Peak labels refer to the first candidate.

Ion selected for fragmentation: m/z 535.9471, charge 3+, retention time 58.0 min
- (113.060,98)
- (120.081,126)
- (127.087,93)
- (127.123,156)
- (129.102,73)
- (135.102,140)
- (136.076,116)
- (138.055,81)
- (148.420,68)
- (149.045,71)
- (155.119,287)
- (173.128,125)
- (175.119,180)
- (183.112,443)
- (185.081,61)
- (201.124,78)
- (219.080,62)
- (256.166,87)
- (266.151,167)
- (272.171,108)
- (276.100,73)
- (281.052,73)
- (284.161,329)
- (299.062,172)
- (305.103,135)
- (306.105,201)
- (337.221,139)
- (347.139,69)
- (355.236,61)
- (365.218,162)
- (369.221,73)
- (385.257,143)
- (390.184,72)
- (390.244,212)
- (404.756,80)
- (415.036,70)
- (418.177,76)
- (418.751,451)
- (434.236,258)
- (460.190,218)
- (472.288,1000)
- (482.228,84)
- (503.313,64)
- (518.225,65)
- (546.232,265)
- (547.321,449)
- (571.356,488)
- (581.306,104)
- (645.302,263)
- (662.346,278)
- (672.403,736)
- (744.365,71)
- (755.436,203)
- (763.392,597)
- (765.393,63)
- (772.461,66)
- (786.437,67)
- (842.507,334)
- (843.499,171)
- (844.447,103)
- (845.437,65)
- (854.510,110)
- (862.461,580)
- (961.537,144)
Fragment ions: [(175.119, "y1"), (219.080, "b2"), (276.100, "b3"), (347.139, "b4"), (418.177, "b5"), (434.236, "y4"), (546.232, "b6"), (547.321, "y5"), (581.306, "b7-CH4SO"), (645.302, "b7"), (662.346, "y6"), (744.365, "b8"), (763.392, "y7"), (844.447, "y8-H2O"), (845.437, "y8-NH3"), (862.461, "y8"), (961.537, "y9")]
Proposed peptide: AM[Oxidation]GAAQVVVTDLSATR
Assignment confidence: secure
Not ruled out: none close
Elemental formula: C66H116N20O24S | Monoisotopic mass: 1604.8192 Da | Mass error: +0.2 ppm | Intensity explained: 30% | Backbone bonds with an ion: 12 of 15 | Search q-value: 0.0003 | Protein: Sorbitol dehydrogenase (SORD, Q00796) | Protein positions: 194-209 | Measured neutral mass: 1604.819 Da

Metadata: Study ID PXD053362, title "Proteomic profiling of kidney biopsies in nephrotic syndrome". Organism: Homo sapiens. Proteolytic enzyme: trypsin. The mass spectrometer used was Orbitrap Exploris 480, with HCD as the fragmentation method.